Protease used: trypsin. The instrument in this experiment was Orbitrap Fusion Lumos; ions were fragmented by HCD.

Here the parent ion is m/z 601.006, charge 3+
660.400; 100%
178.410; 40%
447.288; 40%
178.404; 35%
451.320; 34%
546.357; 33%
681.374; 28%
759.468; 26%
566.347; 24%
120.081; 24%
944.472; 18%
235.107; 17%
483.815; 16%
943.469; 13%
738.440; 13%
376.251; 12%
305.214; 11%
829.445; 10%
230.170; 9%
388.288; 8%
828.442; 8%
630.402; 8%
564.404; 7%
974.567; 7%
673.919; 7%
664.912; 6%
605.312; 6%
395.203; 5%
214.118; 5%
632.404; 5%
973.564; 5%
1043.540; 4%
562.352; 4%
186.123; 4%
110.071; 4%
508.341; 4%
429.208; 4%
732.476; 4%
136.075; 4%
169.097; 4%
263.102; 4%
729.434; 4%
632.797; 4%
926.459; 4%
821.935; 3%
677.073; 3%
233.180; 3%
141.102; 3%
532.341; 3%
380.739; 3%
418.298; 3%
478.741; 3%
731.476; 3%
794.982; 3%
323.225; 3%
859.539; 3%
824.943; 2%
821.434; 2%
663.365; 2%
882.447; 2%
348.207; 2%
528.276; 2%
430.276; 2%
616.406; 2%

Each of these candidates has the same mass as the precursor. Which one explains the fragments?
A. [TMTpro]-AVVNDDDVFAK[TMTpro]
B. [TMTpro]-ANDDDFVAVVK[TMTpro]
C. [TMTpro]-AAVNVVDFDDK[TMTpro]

[TMTpro]-AAVNVVDFDDK[TMTpro], listed as C. The matched b and y ions number 2 for A, 4 for B and 11 for C.

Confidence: almost certain, 99%
What each peak is:
  451.320 y1
  566.347 y2
  681.374 y3
  828.442 y4
  943.469 y5
  376.251 b1
  447.288 b2
  546.357 b3
  660.400 b4
  759.468 b5
  973.564 b7
  663.365 y3-H2O
  632.404 a4
  731.476 a5
  186.123 internal VN-CO
  214.118 internal VN
  235.107 internal DF-CO
  263.102 internal DF
  120.081 F immonium
  305.214 intact tag